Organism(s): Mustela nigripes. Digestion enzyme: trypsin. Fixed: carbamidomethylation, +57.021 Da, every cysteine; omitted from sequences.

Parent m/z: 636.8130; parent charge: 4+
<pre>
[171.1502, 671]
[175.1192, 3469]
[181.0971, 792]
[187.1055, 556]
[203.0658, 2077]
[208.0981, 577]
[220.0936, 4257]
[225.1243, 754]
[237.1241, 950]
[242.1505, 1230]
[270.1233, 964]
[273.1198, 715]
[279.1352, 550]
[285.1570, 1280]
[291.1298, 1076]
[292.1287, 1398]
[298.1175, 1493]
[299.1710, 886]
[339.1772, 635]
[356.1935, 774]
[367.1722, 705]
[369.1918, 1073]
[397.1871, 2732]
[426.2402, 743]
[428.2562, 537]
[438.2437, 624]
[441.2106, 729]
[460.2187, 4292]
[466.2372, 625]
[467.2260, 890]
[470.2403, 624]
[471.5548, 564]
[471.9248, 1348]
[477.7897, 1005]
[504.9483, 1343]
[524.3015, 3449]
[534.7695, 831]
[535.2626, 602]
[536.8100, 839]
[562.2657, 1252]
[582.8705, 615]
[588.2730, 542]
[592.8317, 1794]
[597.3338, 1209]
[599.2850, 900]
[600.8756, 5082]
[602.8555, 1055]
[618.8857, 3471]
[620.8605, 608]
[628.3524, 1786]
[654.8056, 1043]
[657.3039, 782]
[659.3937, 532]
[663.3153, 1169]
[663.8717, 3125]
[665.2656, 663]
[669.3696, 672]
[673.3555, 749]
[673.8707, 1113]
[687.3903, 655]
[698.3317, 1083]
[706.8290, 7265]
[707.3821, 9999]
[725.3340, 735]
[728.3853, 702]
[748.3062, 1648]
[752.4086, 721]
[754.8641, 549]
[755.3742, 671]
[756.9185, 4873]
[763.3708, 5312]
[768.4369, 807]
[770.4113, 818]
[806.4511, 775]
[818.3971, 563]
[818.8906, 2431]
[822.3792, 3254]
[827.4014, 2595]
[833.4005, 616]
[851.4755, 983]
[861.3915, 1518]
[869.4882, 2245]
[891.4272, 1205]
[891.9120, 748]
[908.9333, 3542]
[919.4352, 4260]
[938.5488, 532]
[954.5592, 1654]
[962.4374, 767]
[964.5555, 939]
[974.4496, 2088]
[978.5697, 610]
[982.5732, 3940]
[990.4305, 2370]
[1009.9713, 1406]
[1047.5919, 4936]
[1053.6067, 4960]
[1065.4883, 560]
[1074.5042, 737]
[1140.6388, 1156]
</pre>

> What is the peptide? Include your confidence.
LQGVQAMYQLSQEEHDRLQDR
Probability correct: 99%

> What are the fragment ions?
175.1192: y1, 687.3903: y5, 470.2403: y7++, 534.7695: y8++, 599.2850: y9++, 663.3153: y10++, 706.8290: y11++, 471.5548: y11+++, 763.3708: y12++, 827.4014: y13++, 908.9333: y14++, 974.4496: y15++, 1009.9713: y16++, 242.1505: b2, 299.1710: b3, 597.3338: b6, 273.1198: y2-NH3, 654.8056: y10-NH3++, 754.8641: y12-NH3++, 818.3971: y13-H2O++, 818.8906: y13-NH3++, 1065.4883: y17-NH3++, 225.1243: b2-NH3, 285.1570: internal QGV, 356.1935: internal GVQA

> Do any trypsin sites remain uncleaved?
1 (after R17).

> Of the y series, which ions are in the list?
y1, y5, y7, y8, y9, y10, y11, y12, y13, y14, y15 and y16.